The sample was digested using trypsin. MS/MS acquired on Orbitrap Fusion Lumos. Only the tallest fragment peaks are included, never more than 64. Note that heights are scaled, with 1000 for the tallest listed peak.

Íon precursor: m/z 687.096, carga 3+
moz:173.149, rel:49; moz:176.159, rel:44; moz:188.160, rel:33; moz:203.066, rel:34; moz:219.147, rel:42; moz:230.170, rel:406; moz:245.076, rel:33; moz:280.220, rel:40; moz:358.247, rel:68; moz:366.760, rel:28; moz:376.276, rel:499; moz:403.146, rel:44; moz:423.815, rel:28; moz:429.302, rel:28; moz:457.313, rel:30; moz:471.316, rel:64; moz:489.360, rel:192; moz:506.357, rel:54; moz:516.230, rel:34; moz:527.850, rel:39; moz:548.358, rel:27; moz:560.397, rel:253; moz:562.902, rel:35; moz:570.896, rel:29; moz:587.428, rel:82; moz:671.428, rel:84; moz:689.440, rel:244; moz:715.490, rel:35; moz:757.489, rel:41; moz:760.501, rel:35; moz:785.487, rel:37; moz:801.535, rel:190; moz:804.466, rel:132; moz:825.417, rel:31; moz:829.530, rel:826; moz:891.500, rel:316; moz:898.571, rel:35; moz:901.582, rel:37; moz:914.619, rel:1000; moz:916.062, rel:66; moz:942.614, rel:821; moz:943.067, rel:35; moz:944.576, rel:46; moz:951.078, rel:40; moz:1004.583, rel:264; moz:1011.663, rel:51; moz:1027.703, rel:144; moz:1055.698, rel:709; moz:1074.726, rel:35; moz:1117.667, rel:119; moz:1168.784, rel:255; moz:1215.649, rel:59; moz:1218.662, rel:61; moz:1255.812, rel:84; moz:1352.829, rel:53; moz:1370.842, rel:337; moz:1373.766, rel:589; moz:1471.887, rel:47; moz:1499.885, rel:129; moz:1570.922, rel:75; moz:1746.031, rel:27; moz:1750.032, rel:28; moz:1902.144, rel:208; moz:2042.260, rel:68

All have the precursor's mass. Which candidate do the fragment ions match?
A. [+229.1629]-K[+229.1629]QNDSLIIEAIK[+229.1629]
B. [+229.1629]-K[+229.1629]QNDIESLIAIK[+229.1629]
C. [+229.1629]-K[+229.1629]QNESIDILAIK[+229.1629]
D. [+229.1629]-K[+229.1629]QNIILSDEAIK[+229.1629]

Best fit: D

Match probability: 99%
Fragment annotation: 914.62 a4+; 829.53 b3+; 942.61 b4+; 1055.70 b5+; 376.28 y1+; 230.17 whole tag; 1370.84 b8+; 891.50 y6+; 1004.58 y7+; 1168.78 b6+; 560.40 y3+; 689.44 y4+; 489.36 y2+; 801.54 a3+; 1027.70 a5+; 804.47 y5+; 1499.89 b9+; 1117.67 y8+; 1255.81 b7+; 671.43 y4-H2O+; 587.43 b1+; 1570.92 b10+; 358.25 b2++; 1352.83 b8-H2O+; 1471.89 a9+; 403.15 int. SDEA; 715.49 b2+; 203.07 int. SD; 245.08 int. DE